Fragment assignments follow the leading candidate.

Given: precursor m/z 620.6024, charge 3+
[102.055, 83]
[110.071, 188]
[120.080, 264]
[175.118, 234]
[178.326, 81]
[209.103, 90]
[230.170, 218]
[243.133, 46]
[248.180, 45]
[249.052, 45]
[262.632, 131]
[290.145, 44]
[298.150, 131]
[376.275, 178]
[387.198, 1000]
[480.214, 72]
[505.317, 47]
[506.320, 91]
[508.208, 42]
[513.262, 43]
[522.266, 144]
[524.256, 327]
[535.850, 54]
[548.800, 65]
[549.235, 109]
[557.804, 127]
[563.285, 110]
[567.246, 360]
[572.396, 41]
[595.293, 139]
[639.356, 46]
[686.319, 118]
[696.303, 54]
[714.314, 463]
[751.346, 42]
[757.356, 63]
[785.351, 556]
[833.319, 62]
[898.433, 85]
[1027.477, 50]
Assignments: y1 (175.118); y2 (290.145); y3 (387.198); y4 (524.256); y4^2+ (262.632); y5 (595.293); y5^2+ (298.150); y7 (833.319); b2 (480.214); b3 (567.246); b4 (714.314); b5 (785.351); b6 (898.433); b7 (1027.477); b3-18 (549.235); b4-18 (696.303); a4 (686.319); a5 (757.356); internal AH (209.103); internal LE (243.133); imm(E) (102.055); imm(H) (110.071); imm(F) (120.080); whole tag (230.170)
Shortlist:
* [TMT6plex]-C[Methylthio]TSFALESC[Trioxidation]AHPDR | 90%
Formula: C72[13C]4H119N20[15N]O27S3
Calculated mass: 1858.7851 Da
Error: +0.1 ppm
Bond coverage: 11 of 13
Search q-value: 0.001
From protein: Protein-cysteine N-palmitoyltransferase HHAT-like protein (Hhatl, Q9D1G3)
Location: 187-200

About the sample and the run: The sample analysed here came from Mus musculus. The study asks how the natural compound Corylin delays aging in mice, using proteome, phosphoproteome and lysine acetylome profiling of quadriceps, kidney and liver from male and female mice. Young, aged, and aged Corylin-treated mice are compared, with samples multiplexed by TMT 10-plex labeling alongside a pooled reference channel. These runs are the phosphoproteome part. The sample: strain: C57BL/6J; material: quadriceps muscle; extract: TiO2 phosphopeptide enrichment (acetyl-lysine flow-through); sex: female; mixed groups: young, aged, aged + Corylin, pooled reference. Digest: trypsin. The data come from Orbitrap Fusion Lumos.